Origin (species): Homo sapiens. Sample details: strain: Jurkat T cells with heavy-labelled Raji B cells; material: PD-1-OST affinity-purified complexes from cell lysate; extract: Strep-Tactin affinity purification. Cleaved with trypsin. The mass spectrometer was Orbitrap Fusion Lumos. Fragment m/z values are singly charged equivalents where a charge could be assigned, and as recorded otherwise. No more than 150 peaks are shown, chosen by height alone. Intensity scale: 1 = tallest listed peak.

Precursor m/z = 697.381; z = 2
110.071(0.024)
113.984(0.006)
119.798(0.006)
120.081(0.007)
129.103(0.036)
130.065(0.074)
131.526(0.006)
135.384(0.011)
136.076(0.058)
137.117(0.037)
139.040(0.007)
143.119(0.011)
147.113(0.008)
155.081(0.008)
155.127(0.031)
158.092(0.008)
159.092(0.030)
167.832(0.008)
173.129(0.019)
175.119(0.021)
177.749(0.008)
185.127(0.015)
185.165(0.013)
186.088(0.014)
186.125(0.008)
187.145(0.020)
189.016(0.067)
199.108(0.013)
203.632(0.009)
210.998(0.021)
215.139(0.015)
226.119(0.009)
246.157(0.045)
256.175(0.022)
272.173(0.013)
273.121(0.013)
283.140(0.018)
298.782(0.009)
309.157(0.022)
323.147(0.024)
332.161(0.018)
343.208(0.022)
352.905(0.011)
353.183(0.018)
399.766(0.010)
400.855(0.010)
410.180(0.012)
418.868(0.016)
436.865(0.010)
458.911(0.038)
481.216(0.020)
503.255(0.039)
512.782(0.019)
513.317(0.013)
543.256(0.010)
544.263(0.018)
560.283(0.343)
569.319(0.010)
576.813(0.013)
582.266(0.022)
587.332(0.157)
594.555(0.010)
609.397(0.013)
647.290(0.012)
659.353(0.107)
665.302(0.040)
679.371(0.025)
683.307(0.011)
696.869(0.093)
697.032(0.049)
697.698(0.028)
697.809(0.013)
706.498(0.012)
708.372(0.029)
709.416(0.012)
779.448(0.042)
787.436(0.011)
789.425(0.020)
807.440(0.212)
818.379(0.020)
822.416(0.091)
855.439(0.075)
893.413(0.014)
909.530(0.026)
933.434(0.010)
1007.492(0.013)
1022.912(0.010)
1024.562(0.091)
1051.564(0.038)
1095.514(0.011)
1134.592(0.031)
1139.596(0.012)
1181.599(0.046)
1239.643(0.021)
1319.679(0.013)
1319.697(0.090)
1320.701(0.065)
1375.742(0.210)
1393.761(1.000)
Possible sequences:
#1 QR[Label:13C(6)15N(4)]GDQLVPFSTK[Label:13C(6)15N(2)] (low)
Annotation:
y1: 155.127
y2: 256.175
y3: 343.208
y5: 587.332
b6: 708.372
b7: 807.440
b9: 1051.564
b11: 1239.643
y1-H2O: 137.117
y5-H2O: 569.319
y8-H2O: 909.530
y9-H2O: 1024.562
y9-H2O++: 512.782
b7-H2O: 789.425
a7: 779.448
prec: 1393.761
immonium F: 120.081